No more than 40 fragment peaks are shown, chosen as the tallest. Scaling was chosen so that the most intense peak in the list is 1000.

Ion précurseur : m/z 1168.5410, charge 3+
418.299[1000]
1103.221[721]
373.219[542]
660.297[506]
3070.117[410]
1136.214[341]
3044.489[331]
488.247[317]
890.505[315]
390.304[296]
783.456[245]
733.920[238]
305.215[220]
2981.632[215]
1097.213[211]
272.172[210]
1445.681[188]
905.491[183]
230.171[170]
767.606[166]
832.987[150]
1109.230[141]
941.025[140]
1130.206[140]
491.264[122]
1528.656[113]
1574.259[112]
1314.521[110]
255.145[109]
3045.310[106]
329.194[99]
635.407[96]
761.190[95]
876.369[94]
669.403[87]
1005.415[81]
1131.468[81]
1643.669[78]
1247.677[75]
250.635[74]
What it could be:
1) [+304.2071]-LPSSTDK[+304.2071]EVVDTLS[+79.9663]NGS[+79.9663]ETDGDDTPR - very likely, 90%
2) [+304.2071]-LPSSTDK[+304.2071]EVVDT[+79.9663]LSNGS[+79.9663]ETDGDDTPR - long shot, 5%
These differ only in where the modification sits.
Precursor mass error: +3.6 ppm; From protein: Trafficking protein particle complex subunit 12 (Trappc12, Q8K2L8); Position in protein: 112-137; Organism: Mus musculus; Observed mass: 3502.601 Da; Stretches of unproven order: P2-D6, L13-S17, T19-D20, G21-D22, P25-R26
Peak assignments (first sequence):
272.172 y2
373.219 y3
488.247 y4
660.297 y6
876.369 y8
1005.415 y9
418.299 b1
905.491 b6
669.403 b7^2
733.920 b8^2
783.456 b9^2
832.987 b10^2
890.505 b11^2
941.025 b12^2
255.145 y2-NH3
390.304 a1
305.215 whole tag

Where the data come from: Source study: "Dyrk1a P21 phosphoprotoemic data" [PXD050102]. The analysed material came from Mus musculus. Conditions of this sample: material: whole brain; time: postnatal day 21; extract: phosphopeptide immunoaffinity enrichment. The protease used was trypsin. MS/MS on Orbitrap Fusion, fragmentation by HCD.